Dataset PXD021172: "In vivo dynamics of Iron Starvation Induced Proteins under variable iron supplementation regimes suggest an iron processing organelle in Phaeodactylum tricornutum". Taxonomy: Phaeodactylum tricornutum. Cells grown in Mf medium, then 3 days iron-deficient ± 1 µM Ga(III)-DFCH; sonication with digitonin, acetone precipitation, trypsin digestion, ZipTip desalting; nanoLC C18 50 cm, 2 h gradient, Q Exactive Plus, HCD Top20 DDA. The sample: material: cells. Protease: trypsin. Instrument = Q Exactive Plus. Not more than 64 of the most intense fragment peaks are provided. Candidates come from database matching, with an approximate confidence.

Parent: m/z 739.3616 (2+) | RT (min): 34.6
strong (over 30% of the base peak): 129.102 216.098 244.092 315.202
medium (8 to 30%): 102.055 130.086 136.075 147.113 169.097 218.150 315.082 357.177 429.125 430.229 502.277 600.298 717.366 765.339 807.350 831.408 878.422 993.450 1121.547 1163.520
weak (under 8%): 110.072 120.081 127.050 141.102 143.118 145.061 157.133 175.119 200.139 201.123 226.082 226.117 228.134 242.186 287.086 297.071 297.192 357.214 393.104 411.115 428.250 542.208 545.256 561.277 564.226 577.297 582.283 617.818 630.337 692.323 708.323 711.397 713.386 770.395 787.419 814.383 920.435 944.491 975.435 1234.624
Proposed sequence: [+57.0215]-DAIKDIGYDDPAK
Reliability: moderate
Other contenders: D[+57.0215]AIKDIGYDDPAK (very weak)
Same sequence; the site is what is uncertain.
Observed mass: 1476.709 Da
Annotated peaks, assuming the first:
y_1	147.113
y_2	218.150
y_3	315.202
y_4	430.229
y_5	545.256
y_6	708.323
y_7	765.339
y_8	878.422
y_9	993.450
y_10	1121.547
y_10++	561.277
y_11	1234.624
y_11++	617.818
b_2	244.092
b_3	357.177
b_5	600.298
b_6	713.386
b_10	1163.520
y_1-H2O	129.102
y_1-NH3	130.086
y_2-H2O	200.139
y_2-NH3	201.123
y_3-H2O	297.192
y_9-H2O	975.435
b_2-H2O	226.082
b_5-H2O	582.283
a_1	145.061
a_2	216.098
int PA-CO	141.102
int PA	169.097
int IK	242.186
int IKD	357.214
int AIKD	428.250
imm(Y)	136.075